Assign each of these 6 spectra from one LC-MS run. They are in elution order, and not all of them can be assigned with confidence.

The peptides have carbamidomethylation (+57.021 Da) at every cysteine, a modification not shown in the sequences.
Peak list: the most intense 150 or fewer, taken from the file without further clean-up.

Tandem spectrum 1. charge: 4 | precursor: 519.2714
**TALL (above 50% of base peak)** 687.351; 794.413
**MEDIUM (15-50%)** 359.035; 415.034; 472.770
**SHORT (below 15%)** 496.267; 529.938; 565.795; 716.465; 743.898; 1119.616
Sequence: TSNAITLNEADKREENLR
How sure: 90%
Annotated peaks: y7^2+ (472.770); y12^3+ (496.267); y13^3+ (529.938); y9^2+ (565.795); y11^2+ (687.351); y12^2+ (743.898); y13^2+ (794.413)

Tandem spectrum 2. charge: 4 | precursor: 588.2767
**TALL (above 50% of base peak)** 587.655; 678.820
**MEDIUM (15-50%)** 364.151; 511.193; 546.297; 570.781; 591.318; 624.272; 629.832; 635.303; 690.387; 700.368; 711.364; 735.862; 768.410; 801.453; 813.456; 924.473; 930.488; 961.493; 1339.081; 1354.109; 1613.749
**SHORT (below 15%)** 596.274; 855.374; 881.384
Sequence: TFDM[Oxidation]IQEISESENKEDYKK
How sure: 90%
Annotated peaks: b3 (364.151); y9^2+ (570.781); a5 (596.274); b5 (624.272); y10^2+ (635.303); y11^2+ (678.820); y7 (924.473)

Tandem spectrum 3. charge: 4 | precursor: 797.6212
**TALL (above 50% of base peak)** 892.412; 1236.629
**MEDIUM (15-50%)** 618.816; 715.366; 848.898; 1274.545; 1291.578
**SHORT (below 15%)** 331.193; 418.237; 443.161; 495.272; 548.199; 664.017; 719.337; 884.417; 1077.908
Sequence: DKSDGLVSGSDETISGSDNSPGGVELEHSPSK
How sure: 60%
Annotated peaks: y4 (418.237); y12^2+ (618.816); b7 (715.366); y17^2+ (848.898); y18^2+ (892.412); y12 (1236.629); b13-17 (1274.545); b13 (1291.578)

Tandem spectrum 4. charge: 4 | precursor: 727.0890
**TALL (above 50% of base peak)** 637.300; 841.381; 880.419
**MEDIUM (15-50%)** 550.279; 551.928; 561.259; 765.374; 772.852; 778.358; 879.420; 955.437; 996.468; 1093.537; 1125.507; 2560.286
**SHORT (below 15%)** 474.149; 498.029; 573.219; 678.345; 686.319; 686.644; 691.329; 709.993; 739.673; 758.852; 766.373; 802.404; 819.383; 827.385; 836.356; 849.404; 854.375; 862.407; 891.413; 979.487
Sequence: FSTNRDDGSFRGFGHVEFASSEEAQK
How sure: 90%
Annotated peaks: b15^3+ (561.259); b17^3+ (637.300); b18^3+ (686.319); y6 (691.329); b19^3+ (709.993); b14^2+ (772.852); y7 (778.358); y22^3+ (819.383); b7 (836.356); b15^2+ (841.381); y8 (849.404); b17^2+ (955.437); y9 (996.468); y10 (1125.507)
Probably co-isolated: DDENVNSQPFMR, charge 2, m/z 726.32; its peaks: b4 (474.149); b5 (573.219); y5 (678.345); y6 (765.374); y7 (879.420)

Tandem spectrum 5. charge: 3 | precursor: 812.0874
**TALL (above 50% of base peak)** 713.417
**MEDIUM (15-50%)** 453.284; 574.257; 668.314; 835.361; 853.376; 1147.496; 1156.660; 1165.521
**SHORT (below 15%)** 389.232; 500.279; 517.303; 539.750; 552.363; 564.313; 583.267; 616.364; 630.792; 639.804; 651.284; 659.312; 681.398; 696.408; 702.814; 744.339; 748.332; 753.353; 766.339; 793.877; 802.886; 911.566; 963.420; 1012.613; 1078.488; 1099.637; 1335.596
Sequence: SPHSVEESPQSLGSTVVPVQKEL
How sure: 99%
Annotated peaks: int PVQK (453.284); y4-17 (500.279); y4 (517.303); b10^2+ (539.750); b11-18^2+ (574.257); b11^2+ (583.267); y5 (616.364); b12-18^2+ (630.792); b12^2+ (639.804); b13-18^2+ (659.312); b13^2+ (668.314); y6-17 (696.408); b14-18^2+ (702.814); y6 (713.417); b7-18 (748.332); b15-18^2+ (753.353); b7 (766.339); b16-18^2+ (802.886); b8-18 (835.361); b8 (853.376); y8 (911.566); y9 (1012.613); b10 (1078.488); y10 (1099.637); b11-18 (1147.496); y11 (1156.660); b11 (1165.521); b13 (1335.596)

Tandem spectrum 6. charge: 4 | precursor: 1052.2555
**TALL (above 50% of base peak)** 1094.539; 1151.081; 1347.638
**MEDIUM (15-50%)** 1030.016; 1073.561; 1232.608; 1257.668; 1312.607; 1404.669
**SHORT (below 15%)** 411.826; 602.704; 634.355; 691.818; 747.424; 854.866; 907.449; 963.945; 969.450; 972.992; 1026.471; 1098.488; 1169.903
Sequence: FFSSKNEEELTSLDDYIENMGENQKAIYYLATDSLK
How sure: 90%
Annotated peaks: b12-17^2+ (691.818); y7 (747.424); b8 (969.450); y17^2+ (972.992); y18^2+ (1030.016); y9 (1073.561); y19^2+ (1094.539); b9 (1098.488); y20^2+ (1151.081); y21^2+ (1232.608); y11 (1257.668); b11 (1312.607); y23^2+ (1347.638)

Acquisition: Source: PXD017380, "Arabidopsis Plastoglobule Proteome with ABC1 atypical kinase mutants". organism=Arabidopsis thaliana. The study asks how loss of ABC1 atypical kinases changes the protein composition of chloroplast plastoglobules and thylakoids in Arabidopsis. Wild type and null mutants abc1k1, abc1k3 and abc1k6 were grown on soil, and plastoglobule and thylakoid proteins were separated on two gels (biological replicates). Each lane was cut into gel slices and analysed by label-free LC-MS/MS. The sample: strain: Col-0; time: 2.5 weeks growth; medium: soil, 16 hour photoperiod. The protease used was trypsin. Spectra were acquired on Q Exactive.